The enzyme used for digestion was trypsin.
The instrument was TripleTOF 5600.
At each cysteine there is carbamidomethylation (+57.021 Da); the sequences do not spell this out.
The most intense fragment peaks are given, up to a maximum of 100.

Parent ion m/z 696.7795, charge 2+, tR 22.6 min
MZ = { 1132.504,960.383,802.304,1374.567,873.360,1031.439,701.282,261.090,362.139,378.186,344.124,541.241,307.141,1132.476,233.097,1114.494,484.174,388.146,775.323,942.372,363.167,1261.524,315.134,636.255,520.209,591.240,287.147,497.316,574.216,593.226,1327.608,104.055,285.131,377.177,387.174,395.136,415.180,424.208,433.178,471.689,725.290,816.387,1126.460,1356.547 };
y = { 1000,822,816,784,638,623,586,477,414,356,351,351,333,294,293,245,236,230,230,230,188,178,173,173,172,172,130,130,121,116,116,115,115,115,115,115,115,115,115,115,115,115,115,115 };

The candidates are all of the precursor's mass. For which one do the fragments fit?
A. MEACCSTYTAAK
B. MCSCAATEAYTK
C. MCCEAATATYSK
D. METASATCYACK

Answer: D, METASATCYACK. Totals of matched b and y ions: 3 for A, 1 for B, 1 for C and 14 for D.

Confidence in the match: high
Annotated peaks:
M immonium 104.055
a2 233.097
b2 261.090
y2 307.141
b3-H2O 344.124
b3 362.139
y3 378.186
CYA internal 395.136
b4 433.178
y8-H2O^2+ 471.689
b5 520.209
y4 541.241
b6 591.240
y5 701.282
y7 873.360
y8-H2O 942.372
y8 960.383
y9 1031.439
y10 1132.476
y11 1261.524